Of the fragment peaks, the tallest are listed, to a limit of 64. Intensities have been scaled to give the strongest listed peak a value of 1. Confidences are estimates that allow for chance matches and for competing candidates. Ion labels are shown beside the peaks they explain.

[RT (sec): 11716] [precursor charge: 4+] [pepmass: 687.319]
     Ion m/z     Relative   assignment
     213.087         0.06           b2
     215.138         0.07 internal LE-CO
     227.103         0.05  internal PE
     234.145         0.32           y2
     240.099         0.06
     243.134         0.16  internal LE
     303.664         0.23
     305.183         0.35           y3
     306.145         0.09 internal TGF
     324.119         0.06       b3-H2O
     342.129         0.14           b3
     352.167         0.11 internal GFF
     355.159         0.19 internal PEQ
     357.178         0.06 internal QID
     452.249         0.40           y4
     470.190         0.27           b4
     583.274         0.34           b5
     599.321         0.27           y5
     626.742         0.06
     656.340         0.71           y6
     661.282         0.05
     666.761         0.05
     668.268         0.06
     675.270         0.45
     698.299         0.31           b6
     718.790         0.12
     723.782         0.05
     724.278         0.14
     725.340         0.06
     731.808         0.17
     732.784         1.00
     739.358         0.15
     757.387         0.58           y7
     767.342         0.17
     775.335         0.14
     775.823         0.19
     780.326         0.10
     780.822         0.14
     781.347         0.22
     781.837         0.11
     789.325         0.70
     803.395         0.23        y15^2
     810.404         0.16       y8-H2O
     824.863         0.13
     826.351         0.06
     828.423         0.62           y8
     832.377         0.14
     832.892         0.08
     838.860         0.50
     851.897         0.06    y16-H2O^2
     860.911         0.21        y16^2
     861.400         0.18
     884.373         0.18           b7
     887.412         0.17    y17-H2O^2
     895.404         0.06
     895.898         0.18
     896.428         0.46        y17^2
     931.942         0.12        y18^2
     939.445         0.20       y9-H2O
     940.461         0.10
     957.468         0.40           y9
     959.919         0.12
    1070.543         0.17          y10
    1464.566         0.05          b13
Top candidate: DPEQIDWAADGVEIVLEATGFFASK with a calcium ion in place of two protons (+37.947 Da); the site is not settled
P(correct): 0.90
Protein: Glyceraldehyde-3-phosphate dehydrogenase (gapC, Q8DVV3)
Location: 79-103
Neutral mass: 2745.247 Da

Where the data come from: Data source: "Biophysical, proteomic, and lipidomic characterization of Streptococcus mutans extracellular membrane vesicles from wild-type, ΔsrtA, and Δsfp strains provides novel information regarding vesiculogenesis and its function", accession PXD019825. The sample material stems from Streptococcus mutans serotype C. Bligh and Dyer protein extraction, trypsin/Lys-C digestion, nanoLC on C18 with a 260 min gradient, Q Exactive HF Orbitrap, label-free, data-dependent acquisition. Sample details: material: cytoplasmic membrane; medium: Terleckyj defined medium; genotype: wild type. Proteins were cut into peptides with trypsin. MS/MS acquired on Q Exactive HF.